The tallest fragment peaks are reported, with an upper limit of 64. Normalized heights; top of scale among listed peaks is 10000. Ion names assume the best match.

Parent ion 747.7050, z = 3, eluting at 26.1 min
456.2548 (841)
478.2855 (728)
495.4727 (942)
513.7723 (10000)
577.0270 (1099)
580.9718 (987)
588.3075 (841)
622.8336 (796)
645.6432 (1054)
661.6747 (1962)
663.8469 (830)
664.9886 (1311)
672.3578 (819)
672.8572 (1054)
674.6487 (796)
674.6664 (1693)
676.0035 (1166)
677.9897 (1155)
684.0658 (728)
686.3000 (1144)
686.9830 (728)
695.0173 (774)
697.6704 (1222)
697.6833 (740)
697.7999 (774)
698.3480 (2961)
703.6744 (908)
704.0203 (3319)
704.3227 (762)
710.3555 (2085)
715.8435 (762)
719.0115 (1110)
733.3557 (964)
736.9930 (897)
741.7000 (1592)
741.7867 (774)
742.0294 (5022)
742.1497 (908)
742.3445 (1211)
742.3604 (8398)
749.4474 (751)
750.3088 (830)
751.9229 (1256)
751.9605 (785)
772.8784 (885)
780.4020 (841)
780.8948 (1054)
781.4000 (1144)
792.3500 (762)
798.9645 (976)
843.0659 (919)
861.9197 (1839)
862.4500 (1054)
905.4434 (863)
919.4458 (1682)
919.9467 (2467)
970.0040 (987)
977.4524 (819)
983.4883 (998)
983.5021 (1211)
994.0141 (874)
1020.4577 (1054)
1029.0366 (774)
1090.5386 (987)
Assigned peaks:
| m/z | ion |
|---|---|
| 456.2548 | b8^2 |
| 513.7723 | b9^2 |
| 622.8336 | b11^2 |
| 661.6747 | y18^3 |
| 663.8469 | b12-17^2 |
| 672.3578 | b12^2 |
| 672.8572 | b12^2+i |
| 710.3555 | b6-17 |
| 741.7000 | precursor-18^3 |
| 742.0294 | precursor-17^3 |
| 742.3604 | precursor-17^3+i |
| 780.4020 | b14^2 |
| 781.4000 | b7-17 |
| 861.9197 | b15^2 |
| 905.4434 | y16-17^2 |
| 983.4883 | y18-17^2 |
Plausible peptides:
#1 EEGVRRALDFAVSEYNKGSN	90%
Modifications: none; Formula: C95H149N29O34; Calculated monoisotopic mass: 2240.0822 Da; Precursor mass error: +4.9 ppm; Share of listed intensity explained: 43%; Backbone bonds with an ion: 7 of 19; Precursor neutral mass: 2240.093 Da

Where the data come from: Sample: Mus musculus. Recorded for this sample: material: kidney; extract: endogenous peptide extract. The peptides under study were measured in the absence of a protease digestion step. The instrument was timsTOF HT.